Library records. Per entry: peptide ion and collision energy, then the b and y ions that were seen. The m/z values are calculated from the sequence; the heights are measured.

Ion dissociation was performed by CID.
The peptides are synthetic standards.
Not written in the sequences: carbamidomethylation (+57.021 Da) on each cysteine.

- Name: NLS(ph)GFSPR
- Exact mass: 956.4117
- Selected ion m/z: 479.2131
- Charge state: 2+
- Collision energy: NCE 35
m/z|Relative intensity %|label
175.119|2|y1
228.134|38|b2
272.172|22|y2
359.204|64|y3
395.133|15|b3
422.192|34|y7++
452.154|3|b4
506.272|15|y4
563.294|43|y5
599.223|21|b5
686.255|6|b6
730.292|100|y6

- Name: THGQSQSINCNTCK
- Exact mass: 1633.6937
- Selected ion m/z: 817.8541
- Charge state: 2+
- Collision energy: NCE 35
m/z|Relative intensity %|label
239.114|14|b2
296.135|5|b3
307.143|4|y2
408.191|10|y3
424.194|12|b4
511.226|7|b5
522.234|9|y4
639.284|23|b6
664.786|4|b12++
682.265|31|y5
698.801|8|y12++
726.317|14|b7
744.801|2|b13++
767.330|15|y13++
796.308|68|y6
839.401|23|b8
909.392|14|y7
953.444|14|b9
996.424|57|y8
1113.474|10|b10
1124.482|14|y9
1211.514|33|y10
1227.517|6|b11
1328.565|4|b12
1339.573|11|y11
1396.594|100|y12
1488.595|5|b13

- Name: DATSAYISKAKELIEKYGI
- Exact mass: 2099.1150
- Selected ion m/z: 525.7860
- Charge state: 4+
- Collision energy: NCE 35
m/z|Relative intensity %|label
187.071|3|b2
288.119|1|b3
446.188|1|b5
460.270|5|y12+++
469.235|5|b9++
480.282|1|y4
482.771|7|y8++
497.940|5|b14+++
504.753|11|b10++
552.319|2|y14+++
575.998|8|y15+++
582.337|2|y10++
605.008|37|y16+++
609.324|3|y5
633.322|5|b12++
638.691|100|y17+++
657.014|3|b18+++
689.901|1|y12++
722.336|2|b7

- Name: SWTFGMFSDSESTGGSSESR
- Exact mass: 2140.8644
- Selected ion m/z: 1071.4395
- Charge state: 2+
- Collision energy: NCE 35
m/z|Relative intensity %|label
375.166|5|b3
391.194|4|y3
478.226|16|y4
498.715|5|y10++
522.235|3|b4
565.258|12|y5
579.256|7|b5
599.745|4|y12++
622.279|22|y6
643.261|3|y13++
679.301|53|y7
710.297|13|b6
716.795|8|y14++
780.348|44|y8
782.315|3|y15++
810.826|8|y16++
857.365|19|b7
867.380|61|y9
884.360|52|y17++
934.884|76|y18++
944.397|10|b8
996.423|35|y10
1027.923|24|y19++
1059.424|18|b9
1083.455|47|y11
1146.456|8|b10
1198.482|48|y12
1275.499|16|b11
1285.514|100|y13
1362.531|10|b12
1432.582|100|y14
1463.578|10|b13
1520.600|7|b14
1563.623|22|y15
1577.621|8|b15
1620.644|28|y16
1664.653|5|b16
1751.685|3|b17
1767.713|15|y17
1868.760|2|y18
1880.728|9|b18
1967.760|6|b19